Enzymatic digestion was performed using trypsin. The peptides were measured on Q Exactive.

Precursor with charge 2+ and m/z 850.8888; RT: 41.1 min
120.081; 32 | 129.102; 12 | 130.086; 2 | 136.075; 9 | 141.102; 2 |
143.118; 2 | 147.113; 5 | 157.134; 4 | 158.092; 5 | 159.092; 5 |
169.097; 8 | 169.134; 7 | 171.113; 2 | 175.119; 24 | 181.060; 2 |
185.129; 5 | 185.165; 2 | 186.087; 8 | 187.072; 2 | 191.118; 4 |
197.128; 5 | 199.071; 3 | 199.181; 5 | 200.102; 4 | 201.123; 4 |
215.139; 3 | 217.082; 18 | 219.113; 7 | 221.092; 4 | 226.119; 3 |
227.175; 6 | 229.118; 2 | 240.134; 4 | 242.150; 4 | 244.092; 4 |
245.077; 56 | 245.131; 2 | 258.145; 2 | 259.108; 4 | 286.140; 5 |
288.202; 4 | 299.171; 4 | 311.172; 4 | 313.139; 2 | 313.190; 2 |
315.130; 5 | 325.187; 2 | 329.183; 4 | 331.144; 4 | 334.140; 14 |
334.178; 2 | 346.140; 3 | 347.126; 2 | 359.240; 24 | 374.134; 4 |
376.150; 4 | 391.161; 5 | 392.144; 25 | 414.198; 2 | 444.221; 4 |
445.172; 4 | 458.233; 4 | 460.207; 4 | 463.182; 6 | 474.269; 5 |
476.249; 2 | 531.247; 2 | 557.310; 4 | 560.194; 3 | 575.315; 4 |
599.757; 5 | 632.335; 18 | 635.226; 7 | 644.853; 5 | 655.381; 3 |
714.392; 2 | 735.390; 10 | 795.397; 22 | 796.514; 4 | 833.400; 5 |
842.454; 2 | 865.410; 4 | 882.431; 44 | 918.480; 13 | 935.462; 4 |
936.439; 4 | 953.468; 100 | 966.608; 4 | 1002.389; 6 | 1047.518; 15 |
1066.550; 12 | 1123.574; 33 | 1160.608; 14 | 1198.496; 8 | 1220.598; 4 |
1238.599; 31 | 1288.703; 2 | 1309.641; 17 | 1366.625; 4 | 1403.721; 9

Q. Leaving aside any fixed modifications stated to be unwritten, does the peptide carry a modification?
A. No, none.

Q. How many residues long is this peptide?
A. 16 amino acid residues.

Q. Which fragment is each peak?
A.
mz,ion
175.12,y1 +R
288.20,y2 +L
359.24,y3 +A
474.27,y4 +D
575.32,y5 +T
632.34,y6 +G
795.40,y7 +Y
882.43,y8 +S
953.47,y9 +A
1066.55,y10 +I
1123.57,y11 +G
1238.60,y12 +D
1309.64,y13 +A
245.08,b2 +DE
392.14,b3 +F
463.18,b4 +A
635.23,b6 +DG
158.09,y1-NH3
865.41,y8-NH3
935.46,y9-H2O
936.44,y9-NH3
1220.60,y12-H2O
374.13,b3-H2O
445.17,b4-H2O
560.19,b5-H2O
217.08,a2
143.12,GI-CO internal
157.13,IA-CO internal
171.11,GI internal
185.13,IA internal
187.07,AD internal
191.12,FA-CO internal
219.11,FA internal
221.09,YG internal
242.15,GIA internal
244.09,ADG internal
286.14,DGI internal
329.18,GIAS internal
334.14,FAD internal
391.16,FADG internal
120.08,immonium F
136.08,immonium Y

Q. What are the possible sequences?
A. DEFADGIASYGTDALR (firm)

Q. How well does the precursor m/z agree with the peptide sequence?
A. Theoretical m/z = 850.8917, thus error = -3.5 ppm.

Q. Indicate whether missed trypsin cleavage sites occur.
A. The peptide contains none.